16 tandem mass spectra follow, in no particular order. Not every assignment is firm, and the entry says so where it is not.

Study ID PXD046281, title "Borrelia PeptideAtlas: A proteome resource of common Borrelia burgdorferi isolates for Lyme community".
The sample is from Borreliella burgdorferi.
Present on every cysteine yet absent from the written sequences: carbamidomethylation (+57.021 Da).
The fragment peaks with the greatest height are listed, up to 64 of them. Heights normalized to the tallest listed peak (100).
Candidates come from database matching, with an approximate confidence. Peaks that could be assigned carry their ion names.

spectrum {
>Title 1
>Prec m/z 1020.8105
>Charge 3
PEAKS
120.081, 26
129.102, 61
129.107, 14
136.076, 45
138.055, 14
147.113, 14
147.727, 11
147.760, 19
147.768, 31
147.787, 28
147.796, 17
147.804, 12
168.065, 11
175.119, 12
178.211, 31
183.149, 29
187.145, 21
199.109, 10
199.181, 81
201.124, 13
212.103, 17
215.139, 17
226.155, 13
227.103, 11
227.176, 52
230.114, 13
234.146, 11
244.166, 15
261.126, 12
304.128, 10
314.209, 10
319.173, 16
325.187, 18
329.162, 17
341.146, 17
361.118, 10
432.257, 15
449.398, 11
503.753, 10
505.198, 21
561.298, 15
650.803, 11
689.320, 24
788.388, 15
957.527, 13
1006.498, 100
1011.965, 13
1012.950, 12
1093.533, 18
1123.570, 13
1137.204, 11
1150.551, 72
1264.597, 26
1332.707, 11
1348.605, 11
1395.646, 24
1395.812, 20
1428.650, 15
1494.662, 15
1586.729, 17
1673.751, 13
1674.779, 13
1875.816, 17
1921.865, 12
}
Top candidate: no reliable match

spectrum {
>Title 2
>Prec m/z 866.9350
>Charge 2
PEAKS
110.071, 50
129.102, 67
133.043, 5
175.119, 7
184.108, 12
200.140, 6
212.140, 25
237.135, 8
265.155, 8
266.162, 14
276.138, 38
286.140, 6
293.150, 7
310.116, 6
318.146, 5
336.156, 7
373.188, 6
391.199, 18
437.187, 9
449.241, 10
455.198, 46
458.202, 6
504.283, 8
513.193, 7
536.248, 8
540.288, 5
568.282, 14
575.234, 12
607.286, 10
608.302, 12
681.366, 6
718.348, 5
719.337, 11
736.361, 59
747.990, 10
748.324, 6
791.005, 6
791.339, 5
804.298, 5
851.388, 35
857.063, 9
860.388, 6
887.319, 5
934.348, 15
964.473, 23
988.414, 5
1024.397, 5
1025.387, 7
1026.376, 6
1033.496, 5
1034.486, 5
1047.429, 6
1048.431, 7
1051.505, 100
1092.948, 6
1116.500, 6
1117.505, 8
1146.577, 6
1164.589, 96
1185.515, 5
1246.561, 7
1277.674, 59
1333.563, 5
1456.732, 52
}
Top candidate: unidentified

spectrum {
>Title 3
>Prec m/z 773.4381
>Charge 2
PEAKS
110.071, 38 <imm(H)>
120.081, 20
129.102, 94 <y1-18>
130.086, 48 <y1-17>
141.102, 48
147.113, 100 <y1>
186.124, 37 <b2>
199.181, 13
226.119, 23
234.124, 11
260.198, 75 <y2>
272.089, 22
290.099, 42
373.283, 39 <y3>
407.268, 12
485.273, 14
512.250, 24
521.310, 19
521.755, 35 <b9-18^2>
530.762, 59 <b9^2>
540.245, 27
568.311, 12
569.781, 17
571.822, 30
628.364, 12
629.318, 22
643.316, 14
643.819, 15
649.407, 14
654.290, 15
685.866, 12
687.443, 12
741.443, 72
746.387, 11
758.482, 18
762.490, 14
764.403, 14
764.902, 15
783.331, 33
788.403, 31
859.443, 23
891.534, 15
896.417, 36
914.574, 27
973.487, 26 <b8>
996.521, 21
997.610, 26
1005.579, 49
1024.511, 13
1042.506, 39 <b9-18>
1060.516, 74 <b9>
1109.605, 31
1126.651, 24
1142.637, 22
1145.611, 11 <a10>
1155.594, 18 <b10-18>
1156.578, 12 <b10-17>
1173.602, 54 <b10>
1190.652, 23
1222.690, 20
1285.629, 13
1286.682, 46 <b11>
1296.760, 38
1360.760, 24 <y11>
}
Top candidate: KGLT[Phospho]KN[Deamidated]HLSILLK [90%]
Formula: C67H121N18O21P
Order not fixed by the main ion series: K1-G2, L3-L8

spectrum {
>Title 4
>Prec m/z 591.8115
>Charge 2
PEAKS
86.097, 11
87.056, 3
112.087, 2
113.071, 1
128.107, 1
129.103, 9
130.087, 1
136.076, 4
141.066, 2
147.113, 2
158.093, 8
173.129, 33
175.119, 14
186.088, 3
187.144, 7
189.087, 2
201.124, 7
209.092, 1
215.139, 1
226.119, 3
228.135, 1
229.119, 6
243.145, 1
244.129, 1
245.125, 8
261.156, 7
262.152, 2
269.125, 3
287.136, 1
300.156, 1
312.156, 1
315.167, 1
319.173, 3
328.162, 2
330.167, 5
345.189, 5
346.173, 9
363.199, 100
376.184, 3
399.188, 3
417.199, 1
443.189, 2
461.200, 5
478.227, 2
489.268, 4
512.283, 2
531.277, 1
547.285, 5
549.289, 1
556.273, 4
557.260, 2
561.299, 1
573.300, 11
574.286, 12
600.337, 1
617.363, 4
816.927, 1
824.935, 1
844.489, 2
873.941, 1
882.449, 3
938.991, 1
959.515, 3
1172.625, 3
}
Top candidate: unknown

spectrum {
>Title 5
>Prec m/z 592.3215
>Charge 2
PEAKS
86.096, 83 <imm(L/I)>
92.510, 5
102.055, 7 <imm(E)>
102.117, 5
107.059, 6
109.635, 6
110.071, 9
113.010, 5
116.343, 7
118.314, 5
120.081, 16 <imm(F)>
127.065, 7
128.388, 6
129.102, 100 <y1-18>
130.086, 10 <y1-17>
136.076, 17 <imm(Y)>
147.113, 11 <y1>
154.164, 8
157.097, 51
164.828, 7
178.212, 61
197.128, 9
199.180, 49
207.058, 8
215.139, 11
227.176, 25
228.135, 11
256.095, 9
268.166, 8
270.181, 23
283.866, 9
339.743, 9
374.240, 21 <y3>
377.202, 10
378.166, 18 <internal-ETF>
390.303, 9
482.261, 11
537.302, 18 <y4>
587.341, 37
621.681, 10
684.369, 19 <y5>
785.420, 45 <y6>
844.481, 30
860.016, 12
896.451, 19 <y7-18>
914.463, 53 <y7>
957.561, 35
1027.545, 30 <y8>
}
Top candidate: [Acetyl]-IIETFYNIK isolated at M+1 [90%]
Formula: C57H87N11O16
Order not fixed by the main ion series: N7-I8

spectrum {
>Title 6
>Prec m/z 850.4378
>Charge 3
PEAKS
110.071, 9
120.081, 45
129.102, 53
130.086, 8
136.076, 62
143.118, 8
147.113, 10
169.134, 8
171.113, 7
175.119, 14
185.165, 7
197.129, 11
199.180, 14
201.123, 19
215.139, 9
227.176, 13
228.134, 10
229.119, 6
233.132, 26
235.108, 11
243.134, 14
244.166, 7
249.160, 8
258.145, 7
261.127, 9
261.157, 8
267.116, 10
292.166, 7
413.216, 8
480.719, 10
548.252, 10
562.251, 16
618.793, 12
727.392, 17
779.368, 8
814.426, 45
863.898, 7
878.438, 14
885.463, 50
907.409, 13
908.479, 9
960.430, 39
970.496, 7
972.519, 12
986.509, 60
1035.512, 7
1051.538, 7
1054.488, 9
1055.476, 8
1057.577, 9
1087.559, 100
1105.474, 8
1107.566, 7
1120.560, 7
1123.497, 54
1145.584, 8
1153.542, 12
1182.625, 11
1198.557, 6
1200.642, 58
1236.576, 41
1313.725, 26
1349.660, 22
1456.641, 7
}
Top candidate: unidentified

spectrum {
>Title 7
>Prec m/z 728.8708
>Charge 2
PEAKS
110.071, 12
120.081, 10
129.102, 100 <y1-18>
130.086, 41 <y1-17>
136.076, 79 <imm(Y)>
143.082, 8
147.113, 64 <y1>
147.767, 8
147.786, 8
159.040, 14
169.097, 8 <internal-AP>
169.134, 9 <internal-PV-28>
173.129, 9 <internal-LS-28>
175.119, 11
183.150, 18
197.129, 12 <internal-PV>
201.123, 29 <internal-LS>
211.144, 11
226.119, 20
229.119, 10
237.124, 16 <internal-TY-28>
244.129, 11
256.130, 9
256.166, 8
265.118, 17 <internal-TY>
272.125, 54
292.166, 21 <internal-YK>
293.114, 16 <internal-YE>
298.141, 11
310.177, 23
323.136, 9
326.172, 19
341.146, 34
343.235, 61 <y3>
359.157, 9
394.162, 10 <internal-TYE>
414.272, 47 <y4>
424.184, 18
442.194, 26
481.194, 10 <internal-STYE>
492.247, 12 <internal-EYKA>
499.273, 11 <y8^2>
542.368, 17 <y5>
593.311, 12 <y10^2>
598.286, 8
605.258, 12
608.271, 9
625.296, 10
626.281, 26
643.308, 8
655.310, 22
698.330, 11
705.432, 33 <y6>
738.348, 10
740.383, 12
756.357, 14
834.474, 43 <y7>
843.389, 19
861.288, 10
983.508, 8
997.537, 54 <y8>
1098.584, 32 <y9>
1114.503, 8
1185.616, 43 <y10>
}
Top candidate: [Acetyl]-DLSTYEYKAPVK isolated at M+1 [99%]
Formula: C67H102N14O22
Order not fixed by the main ion series: D1-L2, P10-V11

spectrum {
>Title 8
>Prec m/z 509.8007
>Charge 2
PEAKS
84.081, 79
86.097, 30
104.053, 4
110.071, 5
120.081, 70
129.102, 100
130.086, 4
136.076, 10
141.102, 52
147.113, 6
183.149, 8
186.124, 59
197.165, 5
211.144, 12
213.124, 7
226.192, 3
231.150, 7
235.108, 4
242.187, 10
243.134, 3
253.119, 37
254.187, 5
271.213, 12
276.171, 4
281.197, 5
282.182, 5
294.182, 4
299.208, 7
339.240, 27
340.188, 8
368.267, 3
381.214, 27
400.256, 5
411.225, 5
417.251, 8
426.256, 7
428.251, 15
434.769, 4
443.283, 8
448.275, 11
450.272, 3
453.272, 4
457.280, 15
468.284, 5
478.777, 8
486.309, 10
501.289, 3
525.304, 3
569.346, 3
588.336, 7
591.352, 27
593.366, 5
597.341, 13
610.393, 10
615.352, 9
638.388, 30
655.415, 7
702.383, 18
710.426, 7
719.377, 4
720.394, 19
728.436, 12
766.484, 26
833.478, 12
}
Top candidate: no reliable match

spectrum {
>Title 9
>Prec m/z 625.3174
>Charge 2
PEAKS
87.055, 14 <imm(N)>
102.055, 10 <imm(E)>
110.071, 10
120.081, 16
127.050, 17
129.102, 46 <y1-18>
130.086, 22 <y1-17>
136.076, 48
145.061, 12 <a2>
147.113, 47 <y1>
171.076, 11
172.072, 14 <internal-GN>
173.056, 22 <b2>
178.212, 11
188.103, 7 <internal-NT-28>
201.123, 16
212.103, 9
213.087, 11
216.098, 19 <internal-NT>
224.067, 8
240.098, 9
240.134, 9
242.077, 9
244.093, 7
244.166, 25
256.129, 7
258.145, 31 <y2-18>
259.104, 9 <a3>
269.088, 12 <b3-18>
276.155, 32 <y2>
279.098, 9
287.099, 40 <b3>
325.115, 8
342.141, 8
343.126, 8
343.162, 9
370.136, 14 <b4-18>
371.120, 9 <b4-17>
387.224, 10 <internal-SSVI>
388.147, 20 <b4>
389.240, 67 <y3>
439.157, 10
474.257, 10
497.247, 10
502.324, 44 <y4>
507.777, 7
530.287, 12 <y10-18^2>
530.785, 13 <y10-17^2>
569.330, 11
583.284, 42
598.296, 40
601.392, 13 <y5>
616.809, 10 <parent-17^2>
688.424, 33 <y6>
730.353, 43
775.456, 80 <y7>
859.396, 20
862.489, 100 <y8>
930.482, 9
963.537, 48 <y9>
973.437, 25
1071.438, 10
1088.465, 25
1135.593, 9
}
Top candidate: N[Deamidated]GNTSSSVILEK [85%]; or NGN[Deamidated]TSSSVILEK [15%]
The doubt is over which residue is modified.
Formula: C51H88N14O22
Order not fixed by the main ion series: N1-G2

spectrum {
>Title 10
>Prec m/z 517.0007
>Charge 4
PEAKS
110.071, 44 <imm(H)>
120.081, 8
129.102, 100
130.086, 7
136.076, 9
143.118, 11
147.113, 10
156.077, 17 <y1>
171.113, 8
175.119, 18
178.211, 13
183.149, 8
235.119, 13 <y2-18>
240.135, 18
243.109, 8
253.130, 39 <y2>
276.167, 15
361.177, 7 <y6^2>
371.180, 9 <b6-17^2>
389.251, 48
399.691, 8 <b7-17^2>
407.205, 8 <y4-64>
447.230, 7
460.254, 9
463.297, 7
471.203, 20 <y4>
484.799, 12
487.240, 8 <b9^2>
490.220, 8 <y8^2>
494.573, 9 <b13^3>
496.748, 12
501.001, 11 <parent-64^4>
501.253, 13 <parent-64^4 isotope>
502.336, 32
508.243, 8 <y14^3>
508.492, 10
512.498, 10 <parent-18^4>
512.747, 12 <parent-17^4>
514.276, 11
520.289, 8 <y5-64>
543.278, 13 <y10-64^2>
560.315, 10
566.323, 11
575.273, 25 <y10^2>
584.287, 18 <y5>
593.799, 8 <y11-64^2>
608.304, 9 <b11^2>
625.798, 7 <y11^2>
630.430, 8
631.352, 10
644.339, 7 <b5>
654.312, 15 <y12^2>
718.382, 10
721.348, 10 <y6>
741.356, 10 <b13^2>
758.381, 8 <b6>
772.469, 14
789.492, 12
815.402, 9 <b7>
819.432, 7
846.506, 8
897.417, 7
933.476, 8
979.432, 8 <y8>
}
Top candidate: KREETNGTGIEEHIAM[Oxidation]PH [99%]
Formula: C85H137N27O31S
Order not fixed by the main ion series: K1-E4, A15-M16

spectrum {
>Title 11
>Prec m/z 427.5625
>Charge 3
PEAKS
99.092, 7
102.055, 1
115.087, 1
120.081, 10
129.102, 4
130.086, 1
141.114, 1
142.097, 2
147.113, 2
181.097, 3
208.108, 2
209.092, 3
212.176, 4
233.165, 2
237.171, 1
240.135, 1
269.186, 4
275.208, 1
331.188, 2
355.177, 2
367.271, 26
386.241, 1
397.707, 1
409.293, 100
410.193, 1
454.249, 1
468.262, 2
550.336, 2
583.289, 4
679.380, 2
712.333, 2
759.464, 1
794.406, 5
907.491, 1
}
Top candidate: unidentified

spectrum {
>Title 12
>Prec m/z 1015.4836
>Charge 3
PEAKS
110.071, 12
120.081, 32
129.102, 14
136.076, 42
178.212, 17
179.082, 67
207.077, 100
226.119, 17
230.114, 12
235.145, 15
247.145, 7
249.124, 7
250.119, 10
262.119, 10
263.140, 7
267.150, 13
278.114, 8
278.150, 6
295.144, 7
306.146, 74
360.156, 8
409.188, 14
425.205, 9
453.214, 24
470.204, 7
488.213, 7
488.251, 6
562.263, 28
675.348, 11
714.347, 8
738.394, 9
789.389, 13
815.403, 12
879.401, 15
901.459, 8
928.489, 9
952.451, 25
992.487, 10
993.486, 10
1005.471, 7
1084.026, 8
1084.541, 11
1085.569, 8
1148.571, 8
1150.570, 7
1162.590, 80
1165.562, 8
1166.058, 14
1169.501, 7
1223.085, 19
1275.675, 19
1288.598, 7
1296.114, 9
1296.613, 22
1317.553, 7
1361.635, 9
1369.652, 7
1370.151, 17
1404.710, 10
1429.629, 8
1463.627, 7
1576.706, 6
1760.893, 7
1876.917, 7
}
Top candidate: unidentified

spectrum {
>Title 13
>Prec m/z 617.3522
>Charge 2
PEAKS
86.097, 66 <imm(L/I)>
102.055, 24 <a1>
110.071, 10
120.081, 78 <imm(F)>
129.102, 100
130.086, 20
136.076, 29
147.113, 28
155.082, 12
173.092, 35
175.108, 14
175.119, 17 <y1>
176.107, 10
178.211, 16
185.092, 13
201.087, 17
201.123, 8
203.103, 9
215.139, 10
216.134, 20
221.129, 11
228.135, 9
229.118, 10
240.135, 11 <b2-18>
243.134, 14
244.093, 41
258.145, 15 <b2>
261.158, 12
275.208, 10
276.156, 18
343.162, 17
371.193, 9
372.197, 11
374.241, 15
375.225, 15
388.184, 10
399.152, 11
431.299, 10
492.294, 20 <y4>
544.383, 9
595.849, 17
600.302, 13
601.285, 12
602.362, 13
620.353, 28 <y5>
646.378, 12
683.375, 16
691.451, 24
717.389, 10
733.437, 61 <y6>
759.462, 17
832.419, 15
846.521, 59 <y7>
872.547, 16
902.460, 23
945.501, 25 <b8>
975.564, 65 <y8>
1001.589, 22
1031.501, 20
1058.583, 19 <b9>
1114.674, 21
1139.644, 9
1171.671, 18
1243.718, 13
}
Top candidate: [Acetyl]-SKEILQGFLR isolated at M+1 [90%]
Formula: C56H93N15O16
Order not fixed by the main ion series: S1-K2, G7-F8

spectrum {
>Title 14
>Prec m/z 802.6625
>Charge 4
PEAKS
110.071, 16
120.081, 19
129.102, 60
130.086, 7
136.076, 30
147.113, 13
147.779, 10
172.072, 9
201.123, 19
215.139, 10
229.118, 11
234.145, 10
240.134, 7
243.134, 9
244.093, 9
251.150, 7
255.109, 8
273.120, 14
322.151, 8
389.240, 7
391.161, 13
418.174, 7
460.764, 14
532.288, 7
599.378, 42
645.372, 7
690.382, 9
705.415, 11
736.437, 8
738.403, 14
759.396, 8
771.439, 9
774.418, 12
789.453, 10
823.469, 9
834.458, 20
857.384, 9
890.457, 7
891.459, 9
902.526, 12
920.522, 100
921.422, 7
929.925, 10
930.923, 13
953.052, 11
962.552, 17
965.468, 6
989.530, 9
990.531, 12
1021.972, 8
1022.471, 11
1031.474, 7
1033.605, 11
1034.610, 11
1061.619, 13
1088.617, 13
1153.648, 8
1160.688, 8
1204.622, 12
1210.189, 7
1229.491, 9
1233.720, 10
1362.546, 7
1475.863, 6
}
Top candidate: not identified

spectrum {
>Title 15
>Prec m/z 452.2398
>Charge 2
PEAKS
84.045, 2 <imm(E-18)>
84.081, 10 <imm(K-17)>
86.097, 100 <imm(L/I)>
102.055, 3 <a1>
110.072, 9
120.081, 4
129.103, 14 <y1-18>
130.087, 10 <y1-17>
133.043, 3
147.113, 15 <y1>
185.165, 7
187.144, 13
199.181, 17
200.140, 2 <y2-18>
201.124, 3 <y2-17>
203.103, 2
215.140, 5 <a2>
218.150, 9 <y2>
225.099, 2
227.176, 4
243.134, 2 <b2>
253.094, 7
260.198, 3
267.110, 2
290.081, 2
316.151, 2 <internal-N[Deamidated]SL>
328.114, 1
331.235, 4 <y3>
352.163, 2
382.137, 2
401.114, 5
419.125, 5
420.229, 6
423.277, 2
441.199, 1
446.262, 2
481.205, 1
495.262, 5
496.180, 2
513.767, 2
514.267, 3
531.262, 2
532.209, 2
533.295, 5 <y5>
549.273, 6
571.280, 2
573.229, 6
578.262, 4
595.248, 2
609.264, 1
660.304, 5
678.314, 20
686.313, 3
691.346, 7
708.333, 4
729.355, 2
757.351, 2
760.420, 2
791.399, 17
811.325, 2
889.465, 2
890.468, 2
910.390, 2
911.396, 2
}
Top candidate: EIQN[Deamidated]SLAK [90%]
Formula: C38H66N10O15
Order not fixed by the main ion series: E1-I2, N4-S5

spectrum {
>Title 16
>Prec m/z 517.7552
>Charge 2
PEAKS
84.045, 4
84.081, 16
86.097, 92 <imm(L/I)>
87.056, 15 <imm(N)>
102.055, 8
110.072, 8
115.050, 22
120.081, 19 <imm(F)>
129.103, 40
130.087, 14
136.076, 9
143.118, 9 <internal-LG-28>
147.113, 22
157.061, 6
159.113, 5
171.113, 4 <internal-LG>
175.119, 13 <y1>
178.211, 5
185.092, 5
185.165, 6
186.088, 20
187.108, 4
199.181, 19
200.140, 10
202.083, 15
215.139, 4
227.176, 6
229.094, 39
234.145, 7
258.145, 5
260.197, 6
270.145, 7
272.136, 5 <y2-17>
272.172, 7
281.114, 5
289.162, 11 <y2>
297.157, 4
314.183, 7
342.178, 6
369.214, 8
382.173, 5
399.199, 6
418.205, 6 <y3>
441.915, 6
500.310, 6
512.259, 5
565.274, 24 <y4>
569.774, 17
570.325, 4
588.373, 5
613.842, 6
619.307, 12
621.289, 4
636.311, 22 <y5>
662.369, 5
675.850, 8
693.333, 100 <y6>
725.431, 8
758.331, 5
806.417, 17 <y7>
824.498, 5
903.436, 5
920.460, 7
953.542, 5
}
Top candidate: [Acetyl]-AN[Deamidated]LGAFQ[Deamidated]NR [45%]; or [Acetyl]-ANLGAFQN[Deamidated]R isolated at M+1 [30%]; or [Acetyl]-AN[Deamidated]LGAFQN[Deamidated]R [10%]